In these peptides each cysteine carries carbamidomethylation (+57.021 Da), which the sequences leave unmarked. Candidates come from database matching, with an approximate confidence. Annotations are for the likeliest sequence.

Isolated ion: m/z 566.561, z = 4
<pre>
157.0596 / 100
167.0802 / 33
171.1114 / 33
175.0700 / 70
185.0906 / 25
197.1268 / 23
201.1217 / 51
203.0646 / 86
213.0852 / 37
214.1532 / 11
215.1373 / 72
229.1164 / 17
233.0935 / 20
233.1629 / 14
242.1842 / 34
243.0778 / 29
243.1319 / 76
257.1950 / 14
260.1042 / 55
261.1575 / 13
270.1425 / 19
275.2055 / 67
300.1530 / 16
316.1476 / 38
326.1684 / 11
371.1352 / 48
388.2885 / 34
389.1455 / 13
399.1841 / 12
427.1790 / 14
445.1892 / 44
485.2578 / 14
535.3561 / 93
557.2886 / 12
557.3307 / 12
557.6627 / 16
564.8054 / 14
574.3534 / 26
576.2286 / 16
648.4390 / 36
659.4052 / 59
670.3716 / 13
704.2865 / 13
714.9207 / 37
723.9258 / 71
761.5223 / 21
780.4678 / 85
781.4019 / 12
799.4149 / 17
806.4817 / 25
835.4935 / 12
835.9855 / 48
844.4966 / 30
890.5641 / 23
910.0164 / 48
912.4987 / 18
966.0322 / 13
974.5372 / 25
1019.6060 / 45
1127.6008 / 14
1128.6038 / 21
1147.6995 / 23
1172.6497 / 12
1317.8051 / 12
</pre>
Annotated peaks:
- y2, 275.2055
- y3, 388.2885
- y4, 535.3561
- y5, 648.4390
- y6, 761.5223
- y7, 890.5641
- y8, 1019.6060
- y9, 1147.6995
- y9^2+, 574.3534
- y11, 1317.8051
- y11^2+, 659.4052
- y12^2+, 723.9258
- y13^2+, 780.4678
- y14^2+, 844.4966
- y15^2+, 910.0164
- y16^2+, 974.5372
- b2, 203.0646
- b3, 316.1476
- b4, 445.1892
- b5, 576.2286
- b6, 704.2865
- y2-H2O, 257.1950
- y12-H2O^2+, 714.9207
- y14-H2O^2+, 835.4935
- y14-NH3^2+, 835.9855
- y16-NH3^2+, 966.0322
- b4-H2O, 427.1790
- a2, 175.0700
- GL internal, 171.1114
- DL-CO internal, 201.1217
- LE-CO internal, 215.1373
- DL internal, 229.1164
- IF-CO internal, 233.1629
- LK internal, 242.1842
- LE internal, 243.1319
- MQ internal, 260.1042
- IF internal, 261.1575
- IEG internal, 300.1530
- EMQ-H2O internal, 371.1352
- EMQ internal, 389.1455
- EELI internal, 485.2578
Leading candidate: SDLEMQIEGLKEELIFLKK
Match confidence: 99%
Competing matches: none
Modified residues: none
Share of listed intensity explained: 75%
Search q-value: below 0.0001

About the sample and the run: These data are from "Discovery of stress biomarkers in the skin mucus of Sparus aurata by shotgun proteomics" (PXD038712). The sample analysed here came from Sparus aurata. Conditions of this sample: material: skin mucus; treatment: hypoxia. enzyme=trypsin. Instrument: Q Exactive.